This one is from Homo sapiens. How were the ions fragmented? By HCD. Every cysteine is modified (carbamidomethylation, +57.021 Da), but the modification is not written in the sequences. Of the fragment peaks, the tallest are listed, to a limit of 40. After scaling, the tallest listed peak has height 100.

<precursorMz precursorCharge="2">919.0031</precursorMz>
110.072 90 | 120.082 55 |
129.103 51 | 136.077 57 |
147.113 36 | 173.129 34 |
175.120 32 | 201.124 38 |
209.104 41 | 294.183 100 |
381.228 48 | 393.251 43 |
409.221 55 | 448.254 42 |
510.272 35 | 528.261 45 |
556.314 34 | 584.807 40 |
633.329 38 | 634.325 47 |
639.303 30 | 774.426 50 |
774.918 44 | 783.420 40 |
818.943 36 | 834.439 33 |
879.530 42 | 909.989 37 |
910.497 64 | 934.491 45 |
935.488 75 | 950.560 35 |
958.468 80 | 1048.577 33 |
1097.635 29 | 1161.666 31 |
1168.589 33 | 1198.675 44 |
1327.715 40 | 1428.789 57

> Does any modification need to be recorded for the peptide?
The answer is no.

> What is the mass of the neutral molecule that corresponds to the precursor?
It comes to 1835.992 Da, via (m/z − 1.00728) × 2.

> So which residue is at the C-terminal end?
K = lysine.

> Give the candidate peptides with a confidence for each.
SIAHTETFAPILYVFK
Assignment confidence: 99%
Runners-up: none in contention

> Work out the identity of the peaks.
110.07 (immonium H) | 120.08 (immonium F) | 129.10 (y1-H2O) | 136.08 (immonium Y) | 147.11 (y1) | 173.13 (a2) | 201.12 (b2) | 209.10 (internal-AH) | 294.18 (y2) | 381.23 (a4) | 393.25 (y3) | 409.22 (b4) | 510.27 (b5) | 528.26 (b10++) | 556.31 (y4) | 584.81 (b11++) | 639.30 (b6) | 774.43 (y13-H2O++) | 774.92 (y13-NH3++) | 783.42 (y13++) | 818.94 (y14++) | 879.53 (y7) | 909.99 (p-H2O++) | 910.50 (p-NH3++) | 950.56 (y8) | 958.47 (b9) | 1097.64 (y9) | 1168.59 (b11) | 1198.68 (y10) | 1327.72 (y11) | 1428.79 (y12)

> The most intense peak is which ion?
The ion y2 gives the peak at m/z 294.183; it corresponds to the last 2 residues (FK), charge 1+.

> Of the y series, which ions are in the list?
y1, y2, y3, y4, y7, y8, y9, y10, y11, y12, y13 and y14.

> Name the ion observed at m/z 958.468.
m/z 958.468 = b9; the first 9 residues (SIAHTETFA), charge 1+.